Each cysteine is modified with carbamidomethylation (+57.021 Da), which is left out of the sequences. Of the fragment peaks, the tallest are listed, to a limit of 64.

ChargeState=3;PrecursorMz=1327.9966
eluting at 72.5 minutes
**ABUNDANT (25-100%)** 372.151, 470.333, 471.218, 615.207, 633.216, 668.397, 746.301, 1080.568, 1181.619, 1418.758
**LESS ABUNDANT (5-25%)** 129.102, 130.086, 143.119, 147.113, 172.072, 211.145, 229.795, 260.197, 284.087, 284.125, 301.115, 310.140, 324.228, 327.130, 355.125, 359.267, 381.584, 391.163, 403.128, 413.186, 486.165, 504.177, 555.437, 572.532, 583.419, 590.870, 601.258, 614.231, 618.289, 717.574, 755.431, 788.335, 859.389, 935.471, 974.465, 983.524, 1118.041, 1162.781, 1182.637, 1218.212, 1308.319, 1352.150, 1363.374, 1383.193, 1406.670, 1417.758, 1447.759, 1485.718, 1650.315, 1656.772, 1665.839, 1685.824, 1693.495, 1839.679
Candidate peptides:
* [+43.0058]-QEAVFENLDKPGETQVISYEMLHVTPPMSPPDVLK | 0.90
Modified residues: carbamylation on the N-terminus | Molecular formula: C177H277N43O57S2 | Calculated mass: 3980.9540 Da | Precursor error: +3.5 ppm | Explained intensity: 51% | Backbone bonds with an ion: 16 of 34 | Neutral mass: 3980.968 Da | Stretches of unproven order: E6-L8, D9-K10, P11-L22, H23-V24, P27-M28, P30-D32
Peak labels: 147.113: y1 +K | 260.197: y2 +L | 359.267: y3 +V | 668.397: y6 +PPD | 755.431: y7 +S | 983.524: y9 +PM | 1080.568: y10 +P | 1181.619: y11 +T | 1417.758: y13 +HV | 1383.193: y25^2+ | 172.072: b1 +[+43.0058]-Q | 301.115: b2 +E | 372.151: b3 +A | 471.218: b4 +V | 618.289: b5 +F | 974.465: b8 +ENL | 129.102: y1-H2O | 130.086: y1-NH3 | 284.087: b2-NH3 | 355.125: b3-NH3 | 601.258: b5-NH3 | 284.125: int PGE | 310.140: int PPD | 391.163: int FEN | 413.186: int PPMS | 1418.758: y13 M+1

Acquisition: The sample under study is from Homo sapiens. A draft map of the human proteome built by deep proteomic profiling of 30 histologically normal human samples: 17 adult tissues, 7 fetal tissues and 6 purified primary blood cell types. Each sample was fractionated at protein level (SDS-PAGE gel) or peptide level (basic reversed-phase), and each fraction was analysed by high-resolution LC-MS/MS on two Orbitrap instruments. Conditions of this sample: clinical group: histologically normal; time: adult; material: CD4+ T cells; extract: basic reversed-phase peptide fractionation; method: basic reversed-phase fractionation, LTQ Orbitrap Elite; fraction: 19. The digesting enzyme was trypsin. Fragmentation | HCD.